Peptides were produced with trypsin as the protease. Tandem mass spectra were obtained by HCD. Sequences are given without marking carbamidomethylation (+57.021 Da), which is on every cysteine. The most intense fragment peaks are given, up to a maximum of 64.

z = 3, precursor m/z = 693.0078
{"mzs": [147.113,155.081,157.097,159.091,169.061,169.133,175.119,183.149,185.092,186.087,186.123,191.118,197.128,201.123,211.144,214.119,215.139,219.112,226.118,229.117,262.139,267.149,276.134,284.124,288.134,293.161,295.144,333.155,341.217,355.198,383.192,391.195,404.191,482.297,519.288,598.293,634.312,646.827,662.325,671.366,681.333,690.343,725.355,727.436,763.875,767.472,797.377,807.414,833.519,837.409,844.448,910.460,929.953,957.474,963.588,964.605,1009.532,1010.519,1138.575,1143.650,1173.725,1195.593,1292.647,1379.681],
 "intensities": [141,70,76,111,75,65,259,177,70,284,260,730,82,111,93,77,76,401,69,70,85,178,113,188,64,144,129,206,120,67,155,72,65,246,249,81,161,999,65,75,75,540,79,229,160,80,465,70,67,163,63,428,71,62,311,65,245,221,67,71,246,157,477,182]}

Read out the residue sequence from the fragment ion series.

For the precursor at m/z 693.0078 in charge state 3+, the neutral mass is 2076.002 Da.

y series read C-terminus first; origin at water plus a proton (19.018):
y1 175.119: +156.101 = R
y3 391.195: +216.076 = tentatively D + T, or E + S, order unknown
y4 519.288: +128.093 = K
y5 634.312: +115.024 = tentatively D
y6 797.377: +163.065 = Y
y7 910.460: +113.083 = L/I
y8 1009.532: +99.072 = V
y9 1138.575: +129.043 = E
y10 1195.593: +57.018 = G
y11 1292.647: +97.054 = P
y12 1379.681: +87.034 = S
Step from the last y ion to MH+: 697.33 = an unresolved gap

b ladder (N-terminus first), start = proton (1.007):
b2 219.112: +218.105 = tentatively A + F, order unknown
b3 276.134: +57.022 = G
b4 404.191: +128.057 = Q

Between the cleavages of b 404.191 and y 1379.681, by the precursor mass: 294.14 = tentatively F + F

What the steps support is [gap 218.105]GQ[gap 294.14]SPGEVLY[gap 115.024]K[gap 216.076]R; they leave the rest open. I and L are not distinguished.

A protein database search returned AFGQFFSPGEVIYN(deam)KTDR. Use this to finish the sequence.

- AF: calculated 218.106, observed 218.105
- FF: calculated 294.137, observed 294.14
- N(deam): calculated 115.027, observed 115.024
- TD: calculated 216.075, observed 216.076
Peptide mass: 2075.995 Da (calculated).

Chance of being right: 0.99
Identified fragments: y11++ at 646.83, a2+ at 191.12, y12++ at 690.34, y11+ at 1292.65, y6+ at 797.38, y7+ at 910.46, b2+ at 219.11, int GQ at 186.09, y1+ at 175.12, y4+ at 519.29, y8+ at 1009.53, int FGQ at 333.16, int PGE at 284.12, y12+ at 1379.68, int FF-CO at 267.15, y14++ at 837.41, y5+ at 634.31, y13++ at 763.88, y10+ at 1195.59, int PGEV at 383.19, int FF at 295.14, b3+ at 276.13, int EV-CO at 201.12, int SP-CO at 157.10, y12-H2O++ at 681.33, y3+ at 391.20, y16++ at 929.95, int EV at 229.12, int PG at 155.08, int SP at 185.09, y9+ at 1138.58, b4+ at 404.19